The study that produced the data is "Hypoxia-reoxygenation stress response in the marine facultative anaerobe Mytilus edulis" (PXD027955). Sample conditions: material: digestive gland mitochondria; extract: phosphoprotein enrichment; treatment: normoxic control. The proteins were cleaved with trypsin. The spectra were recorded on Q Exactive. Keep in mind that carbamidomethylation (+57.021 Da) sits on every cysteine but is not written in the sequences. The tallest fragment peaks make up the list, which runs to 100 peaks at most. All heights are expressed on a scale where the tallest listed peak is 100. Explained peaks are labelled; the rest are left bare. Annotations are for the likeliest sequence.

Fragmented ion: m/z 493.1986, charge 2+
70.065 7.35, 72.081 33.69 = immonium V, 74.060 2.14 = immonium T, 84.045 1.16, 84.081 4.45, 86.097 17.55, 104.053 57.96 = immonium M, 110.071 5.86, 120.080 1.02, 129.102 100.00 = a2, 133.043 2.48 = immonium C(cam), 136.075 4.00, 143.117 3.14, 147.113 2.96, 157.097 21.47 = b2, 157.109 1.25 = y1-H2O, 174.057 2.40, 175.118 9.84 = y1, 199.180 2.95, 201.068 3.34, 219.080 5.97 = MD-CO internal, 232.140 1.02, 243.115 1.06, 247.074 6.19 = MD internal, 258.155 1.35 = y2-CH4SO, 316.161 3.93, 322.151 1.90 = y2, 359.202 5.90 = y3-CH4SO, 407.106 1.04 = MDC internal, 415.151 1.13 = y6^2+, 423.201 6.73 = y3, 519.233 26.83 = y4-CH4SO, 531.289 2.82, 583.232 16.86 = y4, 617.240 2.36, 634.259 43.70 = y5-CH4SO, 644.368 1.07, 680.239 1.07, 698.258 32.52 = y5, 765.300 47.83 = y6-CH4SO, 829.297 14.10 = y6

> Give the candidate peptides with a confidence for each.
GVMDCTM(ox)R [0.99]

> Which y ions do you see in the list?
y1, y2, y3, y4, y5 and y6.

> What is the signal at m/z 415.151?
m/z 415.151 is labelled y6^2+, which refers to the last 6 residues (MDCTMR), charge 2+.